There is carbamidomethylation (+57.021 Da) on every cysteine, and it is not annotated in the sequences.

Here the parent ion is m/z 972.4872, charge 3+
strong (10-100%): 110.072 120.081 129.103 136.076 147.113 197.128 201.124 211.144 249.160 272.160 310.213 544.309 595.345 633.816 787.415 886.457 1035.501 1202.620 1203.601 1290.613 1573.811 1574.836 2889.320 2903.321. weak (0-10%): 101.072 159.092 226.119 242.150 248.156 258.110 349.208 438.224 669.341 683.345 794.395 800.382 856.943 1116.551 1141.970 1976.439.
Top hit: VPDQGIGHALVDYFISSTEGSFFVTTK [0.99]
Modified residues: none
Intensity explained: 66%
Bonds covered: 13 of 26
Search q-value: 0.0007
Order not shown by the fragments: V1-P2, D3-A9, L10-V11, F14-I15, T18-E19, G20-F22, F23-V24
Labelled peaks:
* 136.076 = immonium Y
* 1202.620 = b_12+
* 120.081 = immonium F
* 197.128 = b_2+
* 201.124 = internal-IS
* 886.457 = y_8+
* 147.113 = y_1+
* 1290.613 = y_12+
* 129.103 = y_1-H2O+
* 1203.601 = y_11+
* 544.309 = b_11++
* 110.072 = immonium H
* 595.345 = y_5+
* 1035.501 = b_20-NH3++
* 856.943 = b_16++
* 438.224 = b_9++
* 683.345 = b_13++
* 1116.551 = y_10+
* 349.208 = y_3+
* 248.156 = y_2+
* 101.072 = immonium Q

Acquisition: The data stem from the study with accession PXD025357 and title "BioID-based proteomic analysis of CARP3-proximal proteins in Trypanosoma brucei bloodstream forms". The sample originates from Trypanosoma brucei. Sample conditions: material: cells; time: bloodstream form. The peptides result from digestion with trypsin. Acquisition was done on Q Exactive. Peaks come from MaxQuant's processed lists, in which most multiply charged fragments are given as 1+.